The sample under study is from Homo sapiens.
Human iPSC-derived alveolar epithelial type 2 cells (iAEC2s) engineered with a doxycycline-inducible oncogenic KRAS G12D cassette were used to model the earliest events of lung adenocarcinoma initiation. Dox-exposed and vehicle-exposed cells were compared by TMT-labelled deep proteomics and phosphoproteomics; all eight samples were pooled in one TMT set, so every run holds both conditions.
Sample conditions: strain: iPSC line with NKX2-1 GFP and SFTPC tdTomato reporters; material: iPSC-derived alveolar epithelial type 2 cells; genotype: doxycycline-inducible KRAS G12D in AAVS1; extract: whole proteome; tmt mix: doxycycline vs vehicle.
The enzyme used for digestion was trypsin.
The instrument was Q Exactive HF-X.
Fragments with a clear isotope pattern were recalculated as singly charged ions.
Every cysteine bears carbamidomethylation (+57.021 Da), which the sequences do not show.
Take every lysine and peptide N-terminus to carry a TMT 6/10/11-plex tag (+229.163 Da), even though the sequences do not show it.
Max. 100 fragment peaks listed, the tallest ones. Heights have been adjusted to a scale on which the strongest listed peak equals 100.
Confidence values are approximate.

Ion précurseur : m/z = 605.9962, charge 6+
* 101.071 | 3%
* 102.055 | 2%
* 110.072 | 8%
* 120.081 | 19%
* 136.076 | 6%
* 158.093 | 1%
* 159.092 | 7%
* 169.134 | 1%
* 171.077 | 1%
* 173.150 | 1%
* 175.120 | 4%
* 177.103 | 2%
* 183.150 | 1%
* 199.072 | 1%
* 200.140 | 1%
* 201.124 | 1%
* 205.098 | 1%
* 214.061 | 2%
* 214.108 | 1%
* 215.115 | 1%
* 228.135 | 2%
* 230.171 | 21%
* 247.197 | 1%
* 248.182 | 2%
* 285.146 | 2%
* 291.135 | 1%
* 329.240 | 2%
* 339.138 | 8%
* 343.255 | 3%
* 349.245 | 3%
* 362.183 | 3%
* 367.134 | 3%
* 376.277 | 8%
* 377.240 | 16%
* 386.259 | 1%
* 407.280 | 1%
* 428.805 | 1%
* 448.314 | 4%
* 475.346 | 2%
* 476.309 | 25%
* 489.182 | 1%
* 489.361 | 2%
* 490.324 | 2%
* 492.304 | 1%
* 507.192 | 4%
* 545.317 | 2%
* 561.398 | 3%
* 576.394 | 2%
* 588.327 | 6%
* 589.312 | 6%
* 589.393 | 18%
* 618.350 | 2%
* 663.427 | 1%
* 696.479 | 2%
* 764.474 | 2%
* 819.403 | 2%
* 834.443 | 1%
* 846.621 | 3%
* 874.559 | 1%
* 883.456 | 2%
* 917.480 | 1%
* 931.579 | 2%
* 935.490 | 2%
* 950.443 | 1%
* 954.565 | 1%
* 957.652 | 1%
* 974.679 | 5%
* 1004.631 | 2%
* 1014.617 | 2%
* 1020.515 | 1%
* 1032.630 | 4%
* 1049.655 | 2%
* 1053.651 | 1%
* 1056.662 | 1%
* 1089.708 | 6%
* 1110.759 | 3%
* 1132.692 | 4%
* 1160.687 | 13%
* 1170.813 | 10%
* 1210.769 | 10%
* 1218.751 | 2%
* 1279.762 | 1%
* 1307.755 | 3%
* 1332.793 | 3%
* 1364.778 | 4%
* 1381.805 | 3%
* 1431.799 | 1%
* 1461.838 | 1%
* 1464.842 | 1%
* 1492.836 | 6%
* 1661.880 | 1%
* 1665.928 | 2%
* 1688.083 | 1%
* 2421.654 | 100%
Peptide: KWTGTQFGQWDTAGFENEDQKLK (prob. 0.99)
Mods: only the fixed ones
Elemental formula: C154[13C]16H256N36[15N]4O47
Theoretical neutral mass: 3629.9290 Da
Mass error: +1.3 ppm
Intensity explained: 29%
Bonds covered: 16 of 22
Observed mass: 3629.934 Da
Stretches of unproven order: K1-T3, W10-A13, G14-F15
Marked peaks: 230.171 tag ion, 120.081 immonium F, 1160.687 b6, 376.277 y1, 159.092 immonium W, 1492.836 b9, 1089.708 y5, 974.679 y4, 1132.692 a6, 1364.778 b8, 1032.630 b5, 1332.793 y7, 101.071 immonium Q, 1307.755 b7, 846.621 y3, 489.361 y2, 102.055 immonium E, 1004.631 a5, 1218.751 y6, 1014.617 b5-H2O, 1665.928 y10, 931.579 b4, 957.652 y4-NH3, 1661.880 b10-NH3, 1279.762 a7, 874.559 b3, 1461.838 y8, 1464.842 a9